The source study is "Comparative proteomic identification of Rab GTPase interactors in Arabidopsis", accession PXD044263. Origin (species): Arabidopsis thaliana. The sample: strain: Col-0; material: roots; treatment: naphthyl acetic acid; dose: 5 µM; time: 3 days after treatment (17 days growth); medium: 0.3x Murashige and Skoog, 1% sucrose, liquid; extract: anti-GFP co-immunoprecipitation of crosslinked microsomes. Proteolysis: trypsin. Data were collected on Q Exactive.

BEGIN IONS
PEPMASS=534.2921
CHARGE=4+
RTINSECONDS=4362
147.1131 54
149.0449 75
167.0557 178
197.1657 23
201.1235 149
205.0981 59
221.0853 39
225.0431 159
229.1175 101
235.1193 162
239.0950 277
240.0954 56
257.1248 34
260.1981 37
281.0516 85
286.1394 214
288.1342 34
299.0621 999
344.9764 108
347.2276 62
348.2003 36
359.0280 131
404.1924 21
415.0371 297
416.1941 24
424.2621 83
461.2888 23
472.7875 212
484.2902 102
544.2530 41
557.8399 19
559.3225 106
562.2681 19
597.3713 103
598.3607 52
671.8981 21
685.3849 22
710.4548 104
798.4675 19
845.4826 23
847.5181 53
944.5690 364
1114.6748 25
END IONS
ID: GTFGAQMVDLGLPHIIHSLK - 99%
PTMs: none
Chemical formula: C97H156N26O26S
Precursor mass error: -0.6 ppm
Bond coverage: 11 of 19
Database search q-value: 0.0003
Observed mass: 2133.139 Da
Residues whose order the peaks leave open: G1-Q6, M7-V8, D9-L10, G11-L12
Peak identities: 147.1131 = y1 | 257.1248 = internal GAQ | 260.1981 = y2 | 286.1394 = internal DLG | 288.1342 = b3-H2O | 347.2276 = y3 | 404.1924 = internal FGAQ | 416.1941 = b5-H2O | 424.2621 = y7++ | 461.2888 = internal LPHI | 472.7875 = y8++ | 484.2902 = y4 | 544.2530 = b6-H2O | 557.8399 = y10++ | 562.2681 = b6 | 597.3713 = y5 | 671.8981 = y12++ | 710.4548 = y6 | 847.5181 = y7 | 944.5690 = y8 | 1114.6748 = y10